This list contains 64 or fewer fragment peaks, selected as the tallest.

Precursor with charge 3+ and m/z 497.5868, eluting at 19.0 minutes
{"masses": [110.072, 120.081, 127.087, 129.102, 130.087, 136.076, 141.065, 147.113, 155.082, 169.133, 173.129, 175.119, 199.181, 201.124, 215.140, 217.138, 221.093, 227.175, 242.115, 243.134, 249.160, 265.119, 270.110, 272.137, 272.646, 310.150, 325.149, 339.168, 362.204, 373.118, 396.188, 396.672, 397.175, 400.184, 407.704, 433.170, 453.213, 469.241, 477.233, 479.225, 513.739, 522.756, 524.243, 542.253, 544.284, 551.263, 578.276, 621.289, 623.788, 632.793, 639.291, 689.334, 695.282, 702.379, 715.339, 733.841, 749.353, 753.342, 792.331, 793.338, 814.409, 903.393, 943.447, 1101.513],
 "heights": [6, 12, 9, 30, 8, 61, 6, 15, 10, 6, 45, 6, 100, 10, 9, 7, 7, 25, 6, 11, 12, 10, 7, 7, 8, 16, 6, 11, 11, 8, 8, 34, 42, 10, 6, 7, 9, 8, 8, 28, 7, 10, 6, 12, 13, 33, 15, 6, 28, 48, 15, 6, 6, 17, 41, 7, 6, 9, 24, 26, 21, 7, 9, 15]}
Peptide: LLYGTEVHTDTNK
Confidence in the match: very strong, 99%
Next best: n/a
Intensity explained: 51% | Bond coverage: 11 of 12 | Peptide ends: one end was not made by the enzyme
Labelled peaks: [(147.113, "y1"), (362.204, "y3"), (477.233, "y4"), (578.276, "y5"), (715.339, "y6"), (814.409, "y7"), (407.704, "y7++"), (943.447, "y8"), (522.756, "y9++"), (1101.513, "y10"), (551.263, "y10++"), (632.793, "y11++"), (689.334, "y12++"), (227.175, "b2"), (129.102, "y1-H2O"), (130.087, "y1-NH3"), (513.739, "y9-H2O++"), (542.253, "y10-H2O++"), (623.788, "y11-H2O++"), (199.181, "a2"), (221.093, "internal YG"), (453.213, "internal VHTD"), (110.072, "imm H"), (136.076, "imm Y")]

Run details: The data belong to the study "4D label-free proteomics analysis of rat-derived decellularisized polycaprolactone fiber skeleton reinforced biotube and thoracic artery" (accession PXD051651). The sample was sourced from Rattus norvegicus. The peptides come from proteins digested with trypsin. How were the spectra acquired? On Orbitrap Fusion, using HCD.